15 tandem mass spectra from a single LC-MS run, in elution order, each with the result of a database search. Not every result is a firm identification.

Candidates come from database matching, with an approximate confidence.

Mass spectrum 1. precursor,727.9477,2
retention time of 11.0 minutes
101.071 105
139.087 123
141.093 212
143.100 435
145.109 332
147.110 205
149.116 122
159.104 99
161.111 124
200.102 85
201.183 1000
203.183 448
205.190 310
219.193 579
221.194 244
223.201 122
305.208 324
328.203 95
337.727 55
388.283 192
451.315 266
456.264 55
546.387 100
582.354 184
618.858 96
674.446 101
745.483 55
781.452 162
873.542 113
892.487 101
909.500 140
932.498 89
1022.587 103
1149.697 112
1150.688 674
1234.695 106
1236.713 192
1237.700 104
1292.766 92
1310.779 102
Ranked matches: {"K[iTRAQ8plex]LQAQMK[iTRAQ8plex]": "70%", "[iTRAQ8plex]-KLQAQMK[iTRAQ8plex]": "25%"}
The fragments leave the site open.
Measured neutral mass: 1453.881 Da
Peak identities, assuming the first: 101.071 Q immonium | 305.208 tag ion | 451.315 y1 | 546.387 b2 | 582.354 y2 | 674.446 b3 | 745.483 b4 | 781.452 y4 | 873.542 b5 | 892.487 y5-NH3 | 909.500 y5 | 1022.587 y6

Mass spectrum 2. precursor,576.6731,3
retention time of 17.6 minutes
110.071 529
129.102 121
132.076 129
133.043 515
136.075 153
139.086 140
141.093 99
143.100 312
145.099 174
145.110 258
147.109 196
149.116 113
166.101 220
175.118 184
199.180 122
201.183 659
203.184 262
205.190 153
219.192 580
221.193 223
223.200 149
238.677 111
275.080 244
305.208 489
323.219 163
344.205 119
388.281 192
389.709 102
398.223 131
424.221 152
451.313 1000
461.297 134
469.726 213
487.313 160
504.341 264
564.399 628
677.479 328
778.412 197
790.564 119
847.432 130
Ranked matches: {"K[iTRAQ8plex]AC[Carbamidomethyl]NC[Carbamidomethyl]LLLK[iTRAQ8plex]": "60%", "[iTRAQ8plex]-KAC[Carbamidomethyl]NC[Carbamidomethyl]LLLK[iTRAQ8plex]": "30%"}
The fragments leave the site open.
Measured neutral mass: 1726.997 Da
Peak identities, assuming the first: 133.043 C(cam) immonium | 305.208 tag ion | 389.709 b4++ | 451.313 y1 | 469.726 b5++ | 487.313 b2-NH3 | 504.341 b2 | 564.399 y2 | 677.479 y3 | 778.412 b4 | 790.564 y4

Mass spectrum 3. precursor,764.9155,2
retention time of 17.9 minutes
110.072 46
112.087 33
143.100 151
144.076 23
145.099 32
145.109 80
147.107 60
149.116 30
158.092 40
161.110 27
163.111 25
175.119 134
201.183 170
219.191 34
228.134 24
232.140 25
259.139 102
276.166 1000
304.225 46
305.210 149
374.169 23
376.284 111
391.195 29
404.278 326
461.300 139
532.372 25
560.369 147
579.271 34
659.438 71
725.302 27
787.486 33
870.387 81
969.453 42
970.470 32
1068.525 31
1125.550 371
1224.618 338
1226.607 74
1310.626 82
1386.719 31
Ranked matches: unknown
Measured neutral mass: 1527.816 Da

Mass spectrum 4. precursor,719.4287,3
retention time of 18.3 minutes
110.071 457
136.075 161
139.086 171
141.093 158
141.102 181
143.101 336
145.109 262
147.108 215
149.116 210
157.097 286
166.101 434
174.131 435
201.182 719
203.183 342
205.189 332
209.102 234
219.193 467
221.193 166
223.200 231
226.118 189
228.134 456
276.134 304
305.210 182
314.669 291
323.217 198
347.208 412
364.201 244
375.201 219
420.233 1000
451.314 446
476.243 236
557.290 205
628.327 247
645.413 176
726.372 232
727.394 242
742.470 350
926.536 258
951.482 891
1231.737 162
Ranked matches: {"[iTRAQ8plex]-DHAVVVGVYR[Methyl]PPPK[iTRAQ8plex]": "85%"}
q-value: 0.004
Measured neutral mass: 2155.264 Da
Residues the ladder does not order: G7-R10
Peak identities: 110.071 H immonium | 136.075 Y immonium | 305.210 tag ion | 314.669 b3++ | 323.217 y3++ | 364.201 b4++ | 420.233 b1 | 451.314 y1 | 557.290 b2 | 628.327 b3 | 645.413 y3 | 727.394 b4 | 742.470 y4 | 1231.737 y8

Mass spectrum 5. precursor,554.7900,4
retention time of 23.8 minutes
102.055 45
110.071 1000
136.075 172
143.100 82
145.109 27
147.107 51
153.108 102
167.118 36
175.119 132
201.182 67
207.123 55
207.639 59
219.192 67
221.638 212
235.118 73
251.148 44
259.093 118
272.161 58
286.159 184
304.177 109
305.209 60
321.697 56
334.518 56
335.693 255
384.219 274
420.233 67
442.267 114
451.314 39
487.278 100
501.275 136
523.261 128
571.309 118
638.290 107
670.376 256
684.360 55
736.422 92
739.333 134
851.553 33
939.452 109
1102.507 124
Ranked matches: {"[iTRAQ8plex]-HEVPPHVYAVTEGAYRS": "55%"}
Measured neutral mass: 2215.131 Da
Peak identities: 102.055 E immonium | 110.071 H immonium | 136.075 Y immonium | 207.123 internal-PH-CO | 221.638 b1++ | 235.118 internal-PH | 272.161 internal-AVT | 286.159 b2++ | 305.209 tag ion | 334.518 b6+++ | 335.693 b3++ | 384.219 b4++ | 442.267 b1 | 501.275 b6++ | 571.309 b2 | 670.376 b3

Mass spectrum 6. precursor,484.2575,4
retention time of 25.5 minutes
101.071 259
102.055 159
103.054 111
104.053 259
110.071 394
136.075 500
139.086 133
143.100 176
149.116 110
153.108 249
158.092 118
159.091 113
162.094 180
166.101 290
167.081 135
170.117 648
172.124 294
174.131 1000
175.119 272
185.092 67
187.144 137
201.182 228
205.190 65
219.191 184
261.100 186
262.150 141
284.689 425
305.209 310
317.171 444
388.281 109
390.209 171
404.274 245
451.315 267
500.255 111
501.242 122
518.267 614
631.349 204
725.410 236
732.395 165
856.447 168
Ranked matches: {"K[iTRAQ8plex]YEMFAQTLQQSR": "80%", "[iTRAQ8plex]-KYEMFAQTLQQSR": "20%"}
The fragments leave the site open.
Measured neutral mass: 1933.001 Da
Peak identities, assuming the first: 101.071 Q immonium | 102.055 E immonium | 104.053 M immonium | 136.075 Y immonium | 158.092 y1-NH3 | 175.119 y1 | 262.150 y2 | 305.209 tag ion | 390.209 y3 | 500.255 y4-H2O | 501.242 y4-NH3 | 518.267 y4 | 631.349 y5 | 725.410 b3 | 732.395 y6 | 856.447 b4

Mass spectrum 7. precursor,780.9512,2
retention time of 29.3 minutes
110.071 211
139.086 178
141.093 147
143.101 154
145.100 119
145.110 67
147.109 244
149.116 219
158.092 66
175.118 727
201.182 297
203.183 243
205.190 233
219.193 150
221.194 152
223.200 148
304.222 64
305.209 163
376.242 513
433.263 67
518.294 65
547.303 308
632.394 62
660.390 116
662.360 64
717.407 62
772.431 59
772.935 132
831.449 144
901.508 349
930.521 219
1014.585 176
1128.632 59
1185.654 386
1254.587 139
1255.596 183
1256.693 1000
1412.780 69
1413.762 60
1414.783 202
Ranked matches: {"[iTRAQ8plex]-AGNLGGGVVTIE[Methyl]R": "75%"}
Measured neutral mass: 1559.888 Da
Peak identities: 158.092 y1-NH3 | 175.118 y1 | 305.209 tag ion | 376.242 b1 | 433.263 b2 | 547.303 b3 | 632.394 a4 | 660.390 b4 | 717.407 b5 | 772.431 precursor-NH3++ | 831.449 b7 | 901.508 y9 | 930.521 b8 | 1014.585 y10 | 1128.632 y11 | 1185.654 y12

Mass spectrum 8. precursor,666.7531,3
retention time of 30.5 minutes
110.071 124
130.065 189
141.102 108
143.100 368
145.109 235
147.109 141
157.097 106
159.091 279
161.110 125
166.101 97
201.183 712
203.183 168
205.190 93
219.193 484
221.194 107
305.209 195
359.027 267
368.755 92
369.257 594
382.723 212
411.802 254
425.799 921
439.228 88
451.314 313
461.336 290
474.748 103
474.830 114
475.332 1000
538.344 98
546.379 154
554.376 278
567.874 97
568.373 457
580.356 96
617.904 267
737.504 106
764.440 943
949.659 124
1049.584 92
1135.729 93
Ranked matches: unknown
Measured neutral mass: 1997.237 Da

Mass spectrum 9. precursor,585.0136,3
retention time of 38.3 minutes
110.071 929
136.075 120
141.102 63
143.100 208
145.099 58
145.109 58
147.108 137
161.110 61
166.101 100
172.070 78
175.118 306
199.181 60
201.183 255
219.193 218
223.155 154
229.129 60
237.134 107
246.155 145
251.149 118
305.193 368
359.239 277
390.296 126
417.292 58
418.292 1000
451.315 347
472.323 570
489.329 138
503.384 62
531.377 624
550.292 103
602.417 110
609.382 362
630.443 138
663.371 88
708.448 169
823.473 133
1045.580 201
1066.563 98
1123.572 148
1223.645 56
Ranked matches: not identified
Measured neutral mass: 1752.019 Da

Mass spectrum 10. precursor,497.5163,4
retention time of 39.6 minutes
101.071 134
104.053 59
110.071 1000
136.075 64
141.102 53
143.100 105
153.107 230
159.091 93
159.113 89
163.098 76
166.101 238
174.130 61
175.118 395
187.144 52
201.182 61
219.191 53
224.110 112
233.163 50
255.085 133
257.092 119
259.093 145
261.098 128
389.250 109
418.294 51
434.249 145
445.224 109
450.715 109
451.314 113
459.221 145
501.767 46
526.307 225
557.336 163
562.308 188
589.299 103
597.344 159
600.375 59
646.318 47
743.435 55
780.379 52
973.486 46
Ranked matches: no confident match
Measured neutral mass: 1986.036 Da

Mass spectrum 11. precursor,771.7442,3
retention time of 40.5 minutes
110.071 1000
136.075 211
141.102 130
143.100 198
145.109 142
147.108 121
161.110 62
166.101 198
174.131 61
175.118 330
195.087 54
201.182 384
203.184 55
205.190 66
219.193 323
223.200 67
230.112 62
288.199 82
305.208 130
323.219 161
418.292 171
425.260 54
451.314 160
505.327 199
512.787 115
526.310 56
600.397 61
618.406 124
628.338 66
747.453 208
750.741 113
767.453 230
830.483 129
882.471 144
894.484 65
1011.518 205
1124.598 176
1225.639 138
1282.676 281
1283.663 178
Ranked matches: not identified
Measured neutral mass: 2312.211 Da

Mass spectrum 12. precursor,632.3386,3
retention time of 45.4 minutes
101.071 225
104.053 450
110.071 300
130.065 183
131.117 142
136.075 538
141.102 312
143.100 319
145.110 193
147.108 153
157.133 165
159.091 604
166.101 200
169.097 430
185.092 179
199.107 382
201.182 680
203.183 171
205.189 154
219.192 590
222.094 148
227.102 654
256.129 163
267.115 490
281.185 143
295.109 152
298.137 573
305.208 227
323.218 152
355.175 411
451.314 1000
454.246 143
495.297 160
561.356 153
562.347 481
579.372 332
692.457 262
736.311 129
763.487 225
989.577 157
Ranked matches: {"MYAP[Oxidation]AWVAPEALQK[iTRAQ8plex]": "55%", "MYAPAW[Oxidation]VAPEALQK[iTRAQ8plex]": "30%"}
The fragments leave the site open.
Measured neutral mass: 1893.994 Da
Peak identities, assuming the first: 101.071 Q immonium | 104.053 M immonium | 136.075 Y immonium | 159.091 W immonium | 256.129 internal-AP[Oxidation]A | 267.115 a2 | 295.109 b2 | 298.137 internal-APE | 305.208 tag ion | 451.314 y1 | 495.297 y6++ | 562.347 y2-NH3 | 579.372 y2 | 692.457 y3 | 736.311 b6 | 763.487 y4 | 989.577 y6

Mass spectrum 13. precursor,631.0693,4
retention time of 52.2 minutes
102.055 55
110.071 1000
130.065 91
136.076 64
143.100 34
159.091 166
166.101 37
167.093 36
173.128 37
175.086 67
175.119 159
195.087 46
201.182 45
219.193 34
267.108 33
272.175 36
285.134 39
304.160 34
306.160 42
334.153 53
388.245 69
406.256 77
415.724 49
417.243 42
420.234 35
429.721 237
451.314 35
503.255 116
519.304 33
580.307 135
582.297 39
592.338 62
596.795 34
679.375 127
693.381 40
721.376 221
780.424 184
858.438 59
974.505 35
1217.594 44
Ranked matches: not identified
Measured neutral mass: 2520.248 Da

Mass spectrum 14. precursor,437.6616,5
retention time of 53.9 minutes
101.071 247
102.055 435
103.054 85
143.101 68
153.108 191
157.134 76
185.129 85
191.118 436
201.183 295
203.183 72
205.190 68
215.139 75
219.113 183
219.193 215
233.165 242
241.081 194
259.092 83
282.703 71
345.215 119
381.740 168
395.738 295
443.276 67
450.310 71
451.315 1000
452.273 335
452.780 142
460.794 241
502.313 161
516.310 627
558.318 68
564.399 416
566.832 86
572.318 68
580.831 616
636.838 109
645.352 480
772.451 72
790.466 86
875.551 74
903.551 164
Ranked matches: {"[iTRAQ8plex]-RIESLNE[Methyl]EIAFLK[iTRAQ8plex]": "65%"}
Measured neutral mass: 2183.272 Da
Peak identities: 102.055 E immonium | 157.134 internal-IA-CO | 185.129 internal-IA | 191.118 internal-AF-CO | 219.113 internal-AF | 282.703 y2++ | 395.738 b4++ | 443.276 b5-H2O++ | 451.315 y1 | 564.399 y2 | 572.318 b7-NH3++ | 580.831 b7++ | 636.838 b8-NH3++ | 645.352 b8++ | 772.451 b4-H2O | 790.466 b4 | 875.551 a5 | 903.551 b5

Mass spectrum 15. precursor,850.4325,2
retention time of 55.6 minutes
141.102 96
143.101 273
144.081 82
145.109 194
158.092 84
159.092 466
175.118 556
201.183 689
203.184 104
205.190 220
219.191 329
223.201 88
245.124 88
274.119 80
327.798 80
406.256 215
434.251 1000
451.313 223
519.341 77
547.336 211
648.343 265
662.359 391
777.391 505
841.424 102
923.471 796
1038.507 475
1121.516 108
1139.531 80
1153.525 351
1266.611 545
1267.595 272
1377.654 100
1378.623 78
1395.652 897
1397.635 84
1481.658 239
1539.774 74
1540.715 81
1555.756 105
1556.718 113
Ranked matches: no confident match
Measured neutral mass: 1698.850 Da

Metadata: Peptides were produced with trypsin as the protease. The peptides were measured on Q Exactive.